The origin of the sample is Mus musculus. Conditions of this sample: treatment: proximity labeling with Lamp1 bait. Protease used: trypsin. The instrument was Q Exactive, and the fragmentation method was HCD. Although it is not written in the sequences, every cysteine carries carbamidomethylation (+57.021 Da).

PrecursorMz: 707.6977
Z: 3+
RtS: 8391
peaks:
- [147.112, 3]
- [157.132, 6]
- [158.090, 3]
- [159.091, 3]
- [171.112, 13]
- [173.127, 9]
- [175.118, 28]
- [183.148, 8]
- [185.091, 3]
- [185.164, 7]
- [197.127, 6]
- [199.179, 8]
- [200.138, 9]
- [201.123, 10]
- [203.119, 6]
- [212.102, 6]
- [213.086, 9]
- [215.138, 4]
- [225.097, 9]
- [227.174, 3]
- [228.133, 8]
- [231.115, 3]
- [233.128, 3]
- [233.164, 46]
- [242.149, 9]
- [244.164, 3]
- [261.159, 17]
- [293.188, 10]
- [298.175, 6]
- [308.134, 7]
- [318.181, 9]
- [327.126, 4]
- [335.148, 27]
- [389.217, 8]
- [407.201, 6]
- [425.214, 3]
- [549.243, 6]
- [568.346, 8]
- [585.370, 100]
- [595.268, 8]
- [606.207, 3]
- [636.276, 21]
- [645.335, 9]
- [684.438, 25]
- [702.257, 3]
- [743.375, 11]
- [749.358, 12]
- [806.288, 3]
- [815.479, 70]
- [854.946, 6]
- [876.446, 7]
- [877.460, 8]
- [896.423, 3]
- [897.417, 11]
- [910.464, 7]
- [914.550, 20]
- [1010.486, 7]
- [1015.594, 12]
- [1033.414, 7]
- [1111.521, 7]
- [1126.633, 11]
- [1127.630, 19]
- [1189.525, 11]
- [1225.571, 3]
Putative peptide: FIGAVNNM(ox)DQTVMVPSLLR
Chance of being right: 99%
Other possibilities: none found
Molecular formula: C92H153N25O28S2 | Theoretical neutral mass: 2120.0758 Da | Error: -2.1 ppm | Backbone bonds with an ion: 9 of 18 | From protein: Mid1-interacting protein 1 (Mid1ip1, Q9CQ20) | Measured neutral mass: 2120.071 Da | Order not shown by the fragments: F1-I2, V5-Q10, P15-L18
Ion assignments:
585.370: y5
815.479: y7
233.164: a2
175.118: y1
684.438: y6
914.550: y8
261.159: b2
171.112: int(IG)
1015.594: y9
1189.525: b11-18
1126.633: y10-17
201.123: int(TV)
293.188: y5^2
173.127: int(TV-28)
242.149: int(IGA)
318.181: b3
199.179: int(LL-28)
228.133: int(GAV)
568.346: y5-17
389.217: b4
197.127: int(VP)
203.119: int(VM-28)
298.175: int(PSL)
231.115: int(VM)
185.091: int(PS)
158.090: y1-17
227.174: int(LL)